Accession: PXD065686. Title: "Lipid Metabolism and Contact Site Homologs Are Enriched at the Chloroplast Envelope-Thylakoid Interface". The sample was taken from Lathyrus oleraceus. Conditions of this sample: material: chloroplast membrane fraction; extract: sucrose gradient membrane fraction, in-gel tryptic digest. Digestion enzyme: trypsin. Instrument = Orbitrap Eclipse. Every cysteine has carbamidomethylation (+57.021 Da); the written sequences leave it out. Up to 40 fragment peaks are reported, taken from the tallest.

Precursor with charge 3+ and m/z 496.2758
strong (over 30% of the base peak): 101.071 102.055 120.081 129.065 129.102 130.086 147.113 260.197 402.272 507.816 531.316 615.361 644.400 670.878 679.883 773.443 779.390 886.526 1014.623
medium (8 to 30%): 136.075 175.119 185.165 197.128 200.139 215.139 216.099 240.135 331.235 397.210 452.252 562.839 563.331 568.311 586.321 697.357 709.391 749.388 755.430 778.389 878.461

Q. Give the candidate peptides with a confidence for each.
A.
* GAESQKLELEAALK (confidence 99%)

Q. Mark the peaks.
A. {"y1": 147.113, "y2": 260.197, "y3": 331.235, "y4": 402.272, "y5": 531.316, "y6": 644.400, "y7": 773.443, "y8": 886.526, "y9": 1014.623, "y9 2+": 507.816, "y11 2+": 615.361, "y12 2+": 679.883, "b2": 129.065, "y1-H2O": 129.102, "y1-NH3": 130.086, "y7-H2O": 755.430, "y10-H2O 2+": 562.839, "y10-NH3 2+": 563.331, "y12-H2O 2+": 670.878, "b7-NH3": 697.357, "a2": 101.071, "internal SQ": 216.099, "imm E": 102.055}

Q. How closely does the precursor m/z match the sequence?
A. The expected m/z is 496.2752, making the error +1.1 ppm.